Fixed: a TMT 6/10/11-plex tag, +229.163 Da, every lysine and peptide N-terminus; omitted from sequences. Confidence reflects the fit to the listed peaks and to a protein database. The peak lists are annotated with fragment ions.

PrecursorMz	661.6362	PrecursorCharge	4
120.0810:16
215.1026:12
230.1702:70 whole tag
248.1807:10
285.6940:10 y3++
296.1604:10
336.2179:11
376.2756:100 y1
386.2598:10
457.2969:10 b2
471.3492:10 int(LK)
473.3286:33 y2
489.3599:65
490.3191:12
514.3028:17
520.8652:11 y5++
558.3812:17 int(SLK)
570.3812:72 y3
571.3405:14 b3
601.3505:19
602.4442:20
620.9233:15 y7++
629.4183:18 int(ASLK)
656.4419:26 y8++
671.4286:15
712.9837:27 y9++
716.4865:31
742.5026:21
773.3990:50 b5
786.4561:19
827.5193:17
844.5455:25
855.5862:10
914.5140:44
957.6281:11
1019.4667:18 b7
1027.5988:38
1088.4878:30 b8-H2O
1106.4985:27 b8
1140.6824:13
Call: NLNSDMDSILASLKIPPK (firm, 99%)
Monoisotopic mass: 2642.5286 Da; Mass error: -4.9 ppm; Explained intensity: 56%; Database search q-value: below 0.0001; Precursor neutral mass: 2642.516 Da

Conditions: Sample from Equus caballus. Recorded for this sample: strain: Warmblood; material: gluteus medius muscle; mixed groups: myofibrillar myopathy and control horses in one TMT10 set; extract: RIPA buffer protein extract, tryptic peptides. Digestion enzyme: trypsin. MS used: Q Exactive HF.